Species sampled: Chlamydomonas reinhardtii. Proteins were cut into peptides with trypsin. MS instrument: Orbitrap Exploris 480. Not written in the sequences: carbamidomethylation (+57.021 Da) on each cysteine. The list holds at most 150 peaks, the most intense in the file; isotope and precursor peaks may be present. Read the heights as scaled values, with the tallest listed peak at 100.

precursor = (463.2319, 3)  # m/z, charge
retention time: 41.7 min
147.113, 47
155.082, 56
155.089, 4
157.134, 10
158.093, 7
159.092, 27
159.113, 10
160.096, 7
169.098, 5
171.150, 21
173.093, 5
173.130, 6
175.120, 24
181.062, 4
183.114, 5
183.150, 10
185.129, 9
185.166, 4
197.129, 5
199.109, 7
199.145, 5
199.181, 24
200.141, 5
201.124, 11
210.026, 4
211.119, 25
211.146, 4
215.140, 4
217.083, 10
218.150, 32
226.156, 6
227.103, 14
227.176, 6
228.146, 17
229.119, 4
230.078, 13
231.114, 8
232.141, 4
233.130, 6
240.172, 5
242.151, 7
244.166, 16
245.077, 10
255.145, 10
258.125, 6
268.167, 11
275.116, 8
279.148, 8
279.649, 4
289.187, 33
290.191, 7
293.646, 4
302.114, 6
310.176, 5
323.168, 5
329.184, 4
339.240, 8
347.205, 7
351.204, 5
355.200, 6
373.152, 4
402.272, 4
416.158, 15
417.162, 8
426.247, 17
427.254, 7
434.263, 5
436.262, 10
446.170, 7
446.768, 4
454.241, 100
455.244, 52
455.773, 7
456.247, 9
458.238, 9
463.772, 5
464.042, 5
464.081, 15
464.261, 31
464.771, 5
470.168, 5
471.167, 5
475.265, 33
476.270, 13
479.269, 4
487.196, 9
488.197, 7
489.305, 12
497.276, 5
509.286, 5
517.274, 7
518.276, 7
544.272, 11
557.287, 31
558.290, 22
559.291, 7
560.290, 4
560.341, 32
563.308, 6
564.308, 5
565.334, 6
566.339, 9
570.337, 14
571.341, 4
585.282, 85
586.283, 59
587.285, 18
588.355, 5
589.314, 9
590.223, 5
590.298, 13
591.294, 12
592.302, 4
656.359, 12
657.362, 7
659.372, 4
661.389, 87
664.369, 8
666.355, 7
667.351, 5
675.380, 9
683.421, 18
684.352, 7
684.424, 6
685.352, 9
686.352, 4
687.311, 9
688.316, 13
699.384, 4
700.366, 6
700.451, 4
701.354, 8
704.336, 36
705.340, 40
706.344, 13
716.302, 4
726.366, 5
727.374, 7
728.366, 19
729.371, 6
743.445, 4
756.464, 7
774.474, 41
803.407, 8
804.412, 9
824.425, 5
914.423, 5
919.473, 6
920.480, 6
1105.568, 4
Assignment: ARPEMVNDWAAK [99%]
Modifications: none; Theoretical neutral mass: 1386.6714 Da; Intensity explained: 43%; Cleavages seen: 9 of 11; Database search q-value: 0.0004; Precursor neutral mass: 1386.674 Da; Order taken from the database: A1-R2, P3-E4
Explained peaks:
y1 147.113
imm. W 159.092
imm. W 13C 160.096
y2-H2O 200.141
y2-NH3 201.124
b2-NH3 211.119
y2 218.150
b2 228.146
y3 289.187
y3 13C 290.191
internal-DWA 373.152
internal-NDW 416.158
internal-NDW 13C 417.162
a4 426.247
a4 13C 427.254
b4 454.241
b4 13C 455.244
b4 13C2 456.247
y4-NH3 458.238
y4 475.265
y4 13C 476.270
internal-NDWA 487.196
a5 557.287
a5 13C 558.290
a5 13C2 559.291
a5 13C3 560.290
b5 585.282
b5 13C 586.283
b5 13C2 587.285
y5 590.298
a6 656.359
a6 13C 657.362
b6 684.352
y6-NH3 687.311
y6 704.336
y7 803.407